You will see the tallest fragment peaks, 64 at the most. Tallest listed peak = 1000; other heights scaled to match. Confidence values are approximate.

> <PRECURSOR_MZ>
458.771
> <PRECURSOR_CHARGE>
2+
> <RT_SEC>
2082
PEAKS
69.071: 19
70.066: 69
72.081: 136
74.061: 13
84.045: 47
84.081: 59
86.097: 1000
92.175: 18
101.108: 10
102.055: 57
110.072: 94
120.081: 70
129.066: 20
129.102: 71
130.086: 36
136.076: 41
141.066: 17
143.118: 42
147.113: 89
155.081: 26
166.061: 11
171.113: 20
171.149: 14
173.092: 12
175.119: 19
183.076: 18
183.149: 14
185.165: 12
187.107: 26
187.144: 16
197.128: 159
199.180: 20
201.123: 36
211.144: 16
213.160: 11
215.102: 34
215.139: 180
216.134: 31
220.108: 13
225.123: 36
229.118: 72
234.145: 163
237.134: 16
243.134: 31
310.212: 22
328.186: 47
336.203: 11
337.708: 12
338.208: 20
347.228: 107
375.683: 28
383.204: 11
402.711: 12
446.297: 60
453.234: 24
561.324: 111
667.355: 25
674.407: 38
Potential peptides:
1. ELIDVLSK - 0.99
Molecular formula: C41H73N9O14; Calculated monoisotopic mass: 915.5277 Da; Share of listed intensity explained: 74%; Source protein: Histidinol-phosphate aminotransferase (hisC, B6EJ89); Precursor neutral mass: 915.527 Da; Residues whose order the peaks leave open: E1-L2
Fragment annotation: 72.081: Imm-V, 84.045: Imm-E-H2O, 84.081: Imm-K-NH3, 86.097: Imm-L/I, 101.108: Imm-K, 102.055: a_1, 129.102: y_1-H2O, 130.086: y_1-NH3, 147.113: y_1, 185.165: internal VL-CO, 187.107: internal DV-CO, 201.123: internal LS, 213.160: internal VL, 215.102: internal DV, 215.139: a_2, 216.134: y_2-H2O, 225.123: b_2-H2O, 229.118: internal ID, 234.145: y_2, 243.134: b_2, 328.186: internal IDV, 337.708: y_6^2, 338.208: b_3-H2O, 347.228: y_3, 446.297: y_4, 453.234: b_4-H2O, 561.324: y_5, 674.407: y_6

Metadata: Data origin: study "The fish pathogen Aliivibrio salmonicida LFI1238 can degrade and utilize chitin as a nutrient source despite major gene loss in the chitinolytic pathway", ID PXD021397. Sample from Aliivibrio salmonicida LFI1238. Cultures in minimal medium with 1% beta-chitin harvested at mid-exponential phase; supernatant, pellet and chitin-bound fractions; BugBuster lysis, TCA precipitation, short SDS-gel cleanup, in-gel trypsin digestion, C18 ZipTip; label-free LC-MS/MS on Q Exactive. Sample conditions: strain: LFI1238; medium: minimal medium with 1% beta-chitin as sole carbon source; time: mid-exponential phase. Protease: trypsin. MS2 spectra: HCD, acquired on Q Exactive.